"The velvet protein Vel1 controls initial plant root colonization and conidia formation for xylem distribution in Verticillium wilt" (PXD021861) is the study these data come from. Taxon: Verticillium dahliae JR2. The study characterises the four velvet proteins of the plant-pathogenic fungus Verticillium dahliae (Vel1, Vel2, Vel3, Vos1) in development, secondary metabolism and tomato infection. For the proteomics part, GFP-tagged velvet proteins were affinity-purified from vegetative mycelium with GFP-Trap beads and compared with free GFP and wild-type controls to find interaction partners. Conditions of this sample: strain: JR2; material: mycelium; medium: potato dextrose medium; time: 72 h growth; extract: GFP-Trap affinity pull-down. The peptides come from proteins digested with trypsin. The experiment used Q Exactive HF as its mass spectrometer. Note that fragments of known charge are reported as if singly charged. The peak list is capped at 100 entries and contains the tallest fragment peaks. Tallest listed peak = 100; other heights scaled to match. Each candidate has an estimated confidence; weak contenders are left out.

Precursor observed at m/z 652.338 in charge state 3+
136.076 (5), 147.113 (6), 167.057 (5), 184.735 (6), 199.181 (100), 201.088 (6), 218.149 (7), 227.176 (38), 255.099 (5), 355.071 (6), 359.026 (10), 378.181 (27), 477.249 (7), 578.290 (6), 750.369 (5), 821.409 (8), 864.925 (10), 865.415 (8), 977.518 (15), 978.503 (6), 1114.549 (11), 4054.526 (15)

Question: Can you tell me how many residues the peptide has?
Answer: Peptide length = 20 residues.

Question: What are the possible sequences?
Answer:
#1 IIAETGAGQHGVATATVC[Carbamidomethyl]AK, firm

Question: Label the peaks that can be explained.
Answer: 147.11 (y_1 +K) | 218.15 (y_2 +A) | 378.18 (y_3 +C[Carbamidomethyl]) | 477.25 (y_4 +V) | 578.29 (y_5 +T) | 750.37 (y_7 +TA) | 821.41 (y_8 +A) | 977.52 (y_10 +GV) | 1114.55 (y_11 +H) | 864.93 (y_18 2+) | 227.18 (b_2 +II) | 978.50 (b_10) | 199.18 (a_2) | 201.09 (internal AE)

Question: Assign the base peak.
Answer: What appears at m/z 199.181 is a_2, namely the first 2 residues (II), charge 1+, minus CO.

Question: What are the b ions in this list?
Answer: b2 and b10.

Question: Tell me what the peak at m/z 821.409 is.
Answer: m/z 821.409, ion y_8, the last 8 residues (ATATVCAK), charge 1+.

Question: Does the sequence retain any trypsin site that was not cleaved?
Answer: None.